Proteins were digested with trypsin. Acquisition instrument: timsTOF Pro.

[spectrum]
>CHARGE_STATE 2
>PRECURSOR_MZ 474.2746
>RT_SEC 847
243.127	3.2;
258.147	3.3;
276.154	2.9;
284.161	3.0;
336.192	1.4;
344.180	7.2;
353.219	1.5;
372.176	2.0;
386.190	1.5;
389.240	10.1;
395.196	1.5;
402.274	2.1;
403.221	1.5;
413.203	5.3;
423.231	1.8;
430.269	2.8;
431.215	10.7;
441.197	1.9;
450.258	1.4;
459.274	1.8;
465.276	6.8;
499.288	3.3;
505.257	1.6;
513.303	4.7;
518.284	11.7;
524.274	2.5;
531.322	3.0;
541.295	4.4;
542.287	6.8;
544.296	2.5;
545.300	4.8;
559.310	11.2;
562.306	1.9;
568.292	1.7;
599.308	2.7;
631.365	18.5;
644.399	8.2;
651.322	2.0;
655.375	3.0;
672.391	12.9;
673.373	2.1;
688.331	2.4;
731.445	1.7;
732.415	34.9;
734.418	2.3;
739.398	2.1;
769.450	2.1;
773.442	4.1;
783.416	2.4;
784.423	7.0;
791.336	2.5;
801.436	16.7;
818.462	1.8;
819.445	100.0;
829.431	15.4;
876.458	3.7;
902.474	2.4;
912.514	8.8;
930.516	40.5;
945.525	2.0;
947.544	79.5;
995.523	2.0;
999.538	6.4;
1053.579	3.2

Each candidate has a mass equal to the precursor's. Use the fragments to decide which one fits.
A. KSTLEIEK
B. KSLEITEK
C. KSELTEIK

A. Ion types: b and y; matched: 10 for A, 5 for B and 5 for C.

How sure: 0.99
Assignments:
  258.147 y2-H2O
  276.154 y2
  344.180 int. TLE
  372.176 int. EIE
  389.240 y3
  402.274 a4
  430.269 b4
  431.215 int. STLE
  465.276 precursor-H2O 2+
  518.284 y4
  541.295 b5-H2O
  542.287 b5-NH3
  559.310 b5
  631.365 y5
  644.399 a6
  655.375 b6-NH3
  672.391 b6
  732.415 y6
  773.442 a7
  783.416 b7-H2O
  801.436 b7
  819.445 y7
  947.544 precursor